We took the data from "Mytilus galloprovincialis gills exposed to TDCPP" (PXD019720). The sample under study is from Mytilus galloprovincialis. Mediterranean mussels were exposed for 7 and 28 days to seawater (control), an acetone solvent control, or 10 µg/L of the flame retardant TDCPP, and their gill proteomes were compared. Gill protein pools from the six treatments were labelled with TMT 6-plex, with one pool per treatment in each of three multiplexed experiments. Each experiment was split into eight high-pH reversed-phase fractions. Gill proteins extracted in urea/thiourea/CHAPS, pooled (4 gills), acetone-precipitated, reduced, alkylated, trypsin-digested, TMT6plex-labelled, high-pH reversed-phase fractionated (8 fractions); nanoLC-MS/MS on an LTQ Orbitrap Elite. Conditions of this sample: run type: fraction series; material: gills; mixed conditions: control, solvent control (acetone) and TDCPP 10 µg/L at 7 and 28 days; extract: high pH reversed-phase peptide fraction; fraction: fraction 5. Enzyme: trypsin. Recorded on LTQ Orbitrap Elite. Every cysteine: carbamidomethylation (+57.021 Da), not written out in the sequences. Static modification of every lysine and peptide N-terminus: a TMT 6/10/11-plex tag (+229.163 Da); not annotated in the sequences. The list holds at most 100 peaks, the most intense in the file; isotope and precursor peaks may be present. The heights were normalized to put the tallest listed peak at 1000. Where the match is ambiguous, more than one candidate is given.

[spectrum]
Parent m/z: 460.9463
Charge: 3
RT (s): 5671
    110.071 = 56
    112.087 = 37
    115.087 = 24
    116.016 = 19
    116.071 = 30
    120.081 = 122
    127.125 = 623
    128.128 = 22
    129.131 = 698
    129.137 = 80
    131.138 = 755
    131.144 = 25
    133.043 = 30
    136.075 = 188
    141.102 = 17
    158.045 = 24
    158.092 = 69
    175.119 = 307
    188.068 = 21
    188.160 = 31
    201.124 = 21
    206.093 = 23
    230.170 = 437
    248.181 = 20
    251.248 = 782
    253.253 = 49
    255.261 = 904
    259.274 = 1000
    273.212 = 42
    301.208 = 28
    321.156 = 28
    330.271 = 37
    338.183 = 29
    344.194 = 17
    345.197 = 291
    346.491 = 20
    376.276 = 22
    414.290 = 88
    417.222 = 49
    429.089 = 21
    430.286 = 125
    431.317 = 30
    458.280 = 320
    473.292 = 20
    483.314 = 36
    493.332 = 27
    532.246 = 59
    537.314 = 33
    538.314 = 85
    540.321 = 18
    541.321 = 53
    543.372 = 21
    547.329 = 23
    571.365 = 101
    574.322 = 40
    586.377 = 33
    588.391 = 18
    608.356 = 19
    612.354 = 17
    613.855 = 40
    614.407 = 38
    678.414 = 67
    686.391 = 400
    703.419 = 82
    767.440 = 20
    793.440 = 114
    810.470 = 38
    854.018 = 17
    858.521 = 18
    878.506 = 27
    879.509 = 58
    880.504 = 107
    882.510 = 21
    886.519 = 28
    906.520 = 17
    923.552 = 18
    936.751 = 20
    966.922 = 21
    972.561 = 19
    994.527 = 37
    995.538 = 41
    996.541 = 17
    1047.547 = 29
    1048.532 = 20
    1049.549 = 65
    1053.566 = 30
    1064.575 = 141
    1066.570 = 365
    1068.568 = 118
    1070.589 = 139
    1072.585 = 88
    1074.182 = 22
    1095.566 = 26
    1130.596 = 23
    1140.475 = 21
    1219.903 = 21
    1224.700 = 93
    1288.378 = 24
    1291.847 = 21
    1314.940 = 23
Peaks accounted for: 175.119 y1 +R, 338.183 y2 +Y, 810.470 y4 +DK, 923.552 y5 +I, 345.197 b1 +D, 458.280 b2 +L, 571.365 b3 +I, 686.391 b4 +D, 158.092 y1-NH3, 321.156 y2-NH3, 678.414 y3-NH3, 793.440 y4-NH3, 906.520 y5-NH3, 430.286 a2, 543.372 a3, 586.377 int(IDK), 112.087 imm(R-NH3), 136.075 imm(Y), 230.170 tag ion, 127.125 tag reporter, 128.128 tag reporter, 129.131 tag reporter, 129.137 tag reporter, 131.138 tag reporter, 131.144 tag reporter
Hits: {"DLIDKYR": "very likely"}
Mods: only the fixed ones
Chemical formula: C57[13C]8H107N13[15N]2O17
Bonds covered: 6 of 6
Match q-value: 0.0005